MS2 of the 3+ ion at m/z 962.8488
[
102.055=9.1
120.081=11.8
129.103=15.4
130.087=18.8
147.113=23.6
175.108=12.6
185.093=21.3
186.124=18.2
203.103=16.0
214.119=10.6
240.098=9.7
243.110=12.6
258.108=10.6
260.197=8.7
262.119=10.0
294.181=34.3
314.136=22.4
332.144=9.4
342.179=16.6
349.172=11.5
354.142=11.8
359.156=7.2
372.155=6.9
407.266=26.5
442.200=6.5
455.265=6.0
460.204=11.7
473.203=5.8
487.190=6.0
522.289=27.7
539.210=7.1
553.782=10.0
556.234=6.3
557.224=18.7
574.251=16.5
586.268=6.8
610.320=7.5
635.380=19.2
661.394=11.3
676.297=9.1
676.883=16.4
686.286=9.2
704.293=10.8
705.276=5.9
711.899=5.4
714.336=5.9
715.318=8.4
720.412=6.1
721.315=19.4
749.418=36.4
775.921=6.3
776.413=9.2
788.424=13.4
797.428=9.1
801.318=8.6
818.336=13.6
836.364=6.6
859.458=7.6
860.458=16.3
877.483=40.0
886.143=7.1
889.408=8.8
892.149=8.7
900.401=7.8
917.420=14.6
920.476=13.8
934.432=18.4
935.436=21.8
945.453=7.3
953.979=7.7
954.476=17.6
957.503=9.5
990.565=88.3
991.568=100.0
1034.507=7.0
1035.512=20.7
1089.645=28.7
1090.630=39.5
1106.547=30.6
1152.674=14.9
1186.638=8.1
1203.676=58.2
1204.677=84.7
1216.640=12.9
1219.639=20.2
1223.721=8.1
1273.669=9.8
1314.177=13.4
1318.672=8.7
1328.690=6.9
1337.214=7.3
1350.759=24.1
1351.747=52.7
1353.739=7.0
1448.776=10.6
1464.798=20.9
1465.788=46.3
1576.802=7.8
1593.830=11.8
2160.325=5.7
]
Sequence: NVQLTIDRIVAESEVLADMQSKGEIK
Chance of being right: 99%
Mods: none
Calculated mass: 2885.5168 Da
Mass error: +2.7 ppm
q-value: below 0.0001
Measured neutral mass: 2885.525 Da
Order not fixed by the main ion series: N1-V2, T5-V10, S13-V15, M19-Q20, S21-E24
Peak assignments: 147.113 (y1), 260.197 (y2), 661.394 (y6), 920.476 (y8), 1035.512 (y9), 1106.547 (y10), 553.782 (y10(2+)), 1219.639 (y11), 610.320 (y11(2+)), 1216.640 (y22(2+)), 1337.214 (y24(2+)), 214.119 (b2), 342.179 (b3), 455.265 (b4), 1152.674 (b10), 1223.721 (b11), 676.883 (b12(2+)), 1314.177 (b24(2+)), 129.103 (y1-H2O), 130.087 (y1-NH3), 1328.690 (y24-NH3(2+)), 775.921 (b14-H2O(2+)), 776.413 (b14-NH3(2+)), 186.124 (a2), 102.055 (immonium E)
Apparently also in the isolation window: TTEQNFNVLQNLDLFK, 2+, precursor 962.50. Ions: 203.103 (b2), 294.181 (y2), 332.144 (b3), 407.266 (y3), 460.204 (b4), 574.251 (b5), 635.380 (y5), 721.315 (b6), 749.418 (y6), 877.483 (y7), 934.432 (b8), 990.565 (y8), 1203.676 (y10)

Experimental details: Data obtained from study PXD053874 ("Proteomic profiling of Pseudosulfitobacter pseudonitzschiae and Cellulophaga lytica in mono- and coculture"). The study covers Cellulophaga lytica and Pseudosulfitobacter pseudonitzschiae. Recorded for this sample: material: cells from agar colonies; medium: RMAR agar (1.2% agar). Proteolysis: trypsin. Mass spectrometer Orbitrap Exploris 480, fragmentation HCD.